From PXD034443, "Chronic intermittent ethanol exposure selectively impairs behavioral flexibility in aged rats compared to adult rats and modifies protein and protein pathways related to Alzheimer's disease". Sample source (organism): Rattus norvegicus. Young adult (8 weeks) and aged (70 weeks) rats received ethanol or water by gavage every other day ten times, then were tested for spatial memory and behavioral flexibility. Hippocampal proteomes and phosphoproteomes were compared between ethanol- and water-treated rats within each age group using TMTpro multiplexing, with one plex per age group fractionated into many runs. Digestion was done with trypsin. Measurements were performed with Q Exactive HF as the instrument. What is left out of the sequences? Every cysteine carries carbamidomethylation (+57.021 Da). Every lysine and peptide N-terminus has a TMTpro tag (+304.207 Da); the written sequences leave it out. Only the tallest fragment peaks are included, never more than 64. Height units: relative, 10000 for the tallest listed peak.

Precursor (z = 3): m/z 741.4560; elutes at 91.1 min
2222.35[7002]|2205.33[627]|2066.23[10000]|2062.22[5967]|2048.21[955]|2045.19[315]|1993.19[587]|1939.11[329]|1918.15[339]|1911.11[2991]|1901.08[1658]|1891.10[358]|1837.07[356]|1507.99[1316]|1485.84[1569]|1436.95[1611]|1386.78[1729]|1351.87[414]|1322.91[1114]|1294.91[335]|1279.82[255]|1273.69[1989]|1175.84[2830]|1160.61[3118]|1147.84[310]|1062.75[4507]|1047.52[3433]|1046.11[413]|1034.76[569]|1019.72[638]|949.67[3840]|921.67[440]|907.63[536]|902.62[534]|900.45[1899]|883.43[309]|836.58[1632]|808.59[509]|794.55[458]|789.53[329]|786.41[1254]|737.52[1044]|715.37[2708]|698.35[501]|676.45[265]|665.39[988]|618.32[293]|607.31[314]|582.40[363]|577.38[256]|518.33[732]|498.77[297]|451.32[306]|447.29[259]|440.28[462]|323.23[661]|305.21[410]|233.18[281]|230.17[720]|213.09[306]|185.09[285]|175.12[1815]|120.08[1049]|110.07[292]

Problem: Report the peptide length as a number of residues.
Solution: A total of 14 residues.

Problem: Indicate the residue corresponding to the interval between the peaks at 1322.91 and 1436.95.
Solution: Between the peaks lies a gap of 114.04, matching asparagine (N), for which the residue mass is 114.04.

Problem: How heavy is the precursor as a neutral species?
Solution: 2221.346 Da; that is (m/z − 1.00728) times 3.

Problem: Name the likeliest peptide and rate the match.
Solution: KVLIIFNAPSLQDR (confidence 0.99)

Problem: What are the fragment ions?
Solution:
| m/z | ion |
|---|---|
| 2222.35 | precursor |
| 1062.75 | b4 |
| 949.67 | b3 |
| 1047.52 | y9 |
| 1160.61 | y10 |
| 1175.84 | b5 |
| 715.37 | y6 |
| 1273.69 | y11 |
| 900.45 | y8 |
| 175.12 | y1 |
| 1386.78 | y12 |
| 836.58 | b2 |
| 1436.95 | b7 |
| 1485.84 | y13 |
| 1507.99 | b8 |
| 786.41 | y7 |
| 1322.91 | b6 |
| 120.08 | imm(F) |
| 737.52 | b1 |
| 1034.76 | a4 |
| 808.59 | a2 |
| 698.35 | y6-NH3 |
| 921.67 | a3 |
| 305.21 | tag ion |
| 1294.91 | a6 |
| 1147.84 | a5 |
| 883.43 | y8-NH3 |
| 618.32 | y5 |
| 185.09 | int(PS) |

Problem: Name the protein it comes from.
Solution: IQ motif and Sec7 domain ArfGEF 2 (Iqsec2, A0A8I6GKX8), residues 1056 to 1069; the same sequence is also encoded elsewhere (other genes: 1).